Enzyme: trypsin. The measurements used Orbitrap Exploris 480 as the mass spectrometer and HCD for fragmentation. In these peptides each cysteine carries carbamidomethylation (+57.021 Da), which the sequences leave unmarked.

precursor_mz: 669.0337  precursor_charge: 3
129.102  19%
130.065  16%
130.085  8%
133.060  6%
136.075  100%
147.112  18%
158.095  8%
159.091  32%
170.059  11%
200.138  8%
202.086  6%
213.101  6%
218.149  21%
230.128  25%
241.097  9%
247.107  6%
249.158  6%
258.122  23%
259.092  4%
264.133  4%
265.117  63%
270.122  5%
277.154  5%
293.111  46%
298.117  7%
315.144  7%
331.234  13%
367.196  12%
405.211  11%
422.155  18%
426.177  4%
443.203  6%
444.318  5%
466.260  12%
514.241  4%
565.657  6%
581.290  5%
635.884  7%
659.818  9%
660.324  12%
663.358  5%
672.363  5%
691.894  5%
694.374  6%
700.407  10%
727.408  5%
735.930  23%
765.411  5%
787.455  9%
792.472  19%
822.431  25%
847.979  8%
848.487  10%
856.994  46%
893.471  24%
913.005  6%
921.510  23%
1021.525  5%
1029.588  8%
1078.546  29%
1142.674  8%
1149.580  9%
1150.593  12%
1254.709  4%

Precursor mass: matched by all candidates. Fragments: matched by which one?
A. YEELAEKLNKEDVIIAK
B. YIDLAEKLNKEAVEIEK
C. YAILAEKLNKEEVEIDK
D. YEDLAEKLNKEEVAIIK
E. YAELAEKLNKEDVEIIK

A, namely YEELAEKLNKEDVIIAK.

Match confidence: very high
Marked peaks: 136.075 immonium Y, 265.117 a2, 856.994 y15^2, 293.111 b2, 921.510 y16^2, 735.930 y13^2, 218.149 y2, 129.102 y1-H2O, 792.472 y14^2, 147.112 y1, 422.155 b3, 331.234 y3, 700.407 y12^2, 848.487 y15-NH3^2, 787.455 y7, 200.138 y2-H2O, 130.085 y1-NH3, 847.979 y15-H2O^2, 1142.674 y10, 1029.588 y9, 635.884 y11^2, 913.005 y16-NH3^2, 444.318 y4, 691.894 y12-NH3^2, 727.408 y13-NH3^2, 663.358 parent-NH3^3, 259.092 internal-EE